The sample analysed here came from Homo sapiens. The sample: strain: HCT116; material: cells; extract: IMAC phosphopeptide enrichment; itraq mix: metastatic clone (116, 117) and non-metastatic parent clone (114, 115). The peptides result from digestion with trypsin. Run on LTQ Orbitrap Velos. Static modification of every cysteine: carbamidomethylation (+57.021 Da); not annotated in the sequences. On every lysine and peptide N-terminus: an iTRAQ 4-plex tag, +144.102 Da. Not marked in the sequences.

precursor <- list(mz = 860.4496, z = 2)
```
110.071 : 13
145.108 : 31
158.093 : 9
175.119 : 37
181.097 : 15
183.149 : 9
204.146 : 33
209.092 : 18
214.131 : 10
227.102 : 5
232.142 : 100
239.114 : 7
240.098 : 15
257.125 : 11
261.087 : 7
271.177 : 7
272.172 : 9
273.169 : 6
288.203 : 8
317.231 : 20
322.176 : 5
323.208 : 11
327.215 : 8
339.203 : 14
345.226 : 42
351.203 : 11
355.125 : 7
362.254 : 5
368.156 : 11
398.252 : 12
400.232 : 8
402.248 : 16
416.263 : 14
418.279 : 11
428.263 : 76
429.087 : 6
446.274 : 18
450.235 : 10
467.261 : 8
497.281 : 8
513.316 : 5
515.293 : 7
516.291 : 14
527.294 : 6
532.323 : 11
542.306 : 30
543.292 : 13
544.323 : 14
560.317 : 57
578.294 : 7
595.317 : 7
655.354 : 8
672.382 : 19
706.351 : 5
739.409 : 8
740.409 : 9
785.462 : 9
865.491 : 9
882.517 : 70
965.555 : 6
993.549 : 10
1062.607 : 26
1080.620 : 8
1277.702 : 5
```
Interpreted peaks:
175.119,y1
288.203,y2
416.263,y3
544.323,y4
672.382,y5
785.462,y6
882.517,y7
232.142,b1
345.226,b2
446.274,b3
560.317,b4
158.093,y1-NH3
271.177,y2-NH3
398.252,y3-H2O
527.294,y4-NH3
655.354,y5-NH3
865.491,y7-NH3
965.555,y8-H3PO4
1062.607,y9-H3PO4
1277.702,y11-H3PO4
327.215,b2-H2O
428.263,b3-H2O
542.306,b4-H2O
543.292,b4-NH3
740.409,b6-H3PO4
204.146,a1
317.231,a2
418.279,a3
532.323,a4
257.125,int. QQ
339.203,int. PIQ
467.261,int. PIQQ
595.317,int. PIQQQ
145.108,cleaved tag
Best hit: SLTNPT(+79.97)PIQQQLR
Confidence: near certain
Intensity explained: 73%
Bond coverage: 11 of 12
Species: Homo sapiens
Measured neutral mass: 1718.885 Da
Residues whose order the peaks leave open: P5-T6